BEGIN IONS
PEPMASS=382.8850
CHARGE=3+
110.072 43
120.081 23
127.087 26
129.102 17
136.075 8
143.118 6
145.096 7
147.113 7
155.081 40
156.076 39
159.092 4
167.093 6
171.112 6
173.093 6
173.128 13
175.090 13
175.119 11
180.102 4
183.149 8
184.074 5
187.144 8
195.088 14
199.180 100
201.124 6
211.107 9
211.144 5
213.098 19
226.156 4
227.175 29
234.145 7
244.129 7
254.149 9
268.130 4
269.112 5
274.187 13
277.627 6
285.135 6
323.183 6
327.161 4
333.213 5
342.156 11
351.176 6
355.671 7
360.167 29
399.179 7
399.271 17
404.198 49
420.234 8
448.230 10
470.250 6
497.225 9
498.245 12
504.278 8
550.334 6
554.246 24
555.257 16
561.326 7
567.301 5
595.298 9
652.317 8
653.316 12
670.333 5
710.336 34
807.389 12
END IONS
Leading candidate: LILPGVGHFGH (0.99)
Share of listed intensity explained: 67%
Source protein: Imidazole glycerol phosphate synthase hisHF (his-6, Q1K5X9)
Residues whose order the peaks leave open: none
Matched peaks: 199.180 a2 | 404.198 y8 2+ | 110.072 imm(H) | 155.081 PG internal | 156.076 y1 | 710.336 y7 | 227.175 b2 | 360.167 y3 | 127.087 PG-CO internal | 554.246 y5 | 120.081 imm(F) | 213.098 y2 | 195.088 y2-H2O | 653.316 y6 | 807.389 y8 | 342.156 y3-H2O | 448.230 PGVGH internal | 254.149 PGV internal | 497.225 y4 | 595.298 PGVGHF internal | 183.149 LP-CO internal | 399.179 GHFG internal | 355.671 y7 2+ | 277.627 y5 2+ | 285.135 HF internal | 351.176 GVGH internal | 211.144 LP internal | 327.161 y6 2+

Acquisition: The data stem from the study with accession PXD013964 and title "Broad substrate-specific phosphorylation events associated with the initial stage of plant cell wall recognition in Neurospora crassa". Taxonomy: Neurospora crassa. Sample conditions: strain: FGSC 2489; genotype: wild type; medium: Vogel's salts, pre-grown on 2% sucrose; treatment: glucomannodextrins; dose: 2 mM; time: 2 minute. Protein cleavage by trypsin. Instrument: Q Exactive.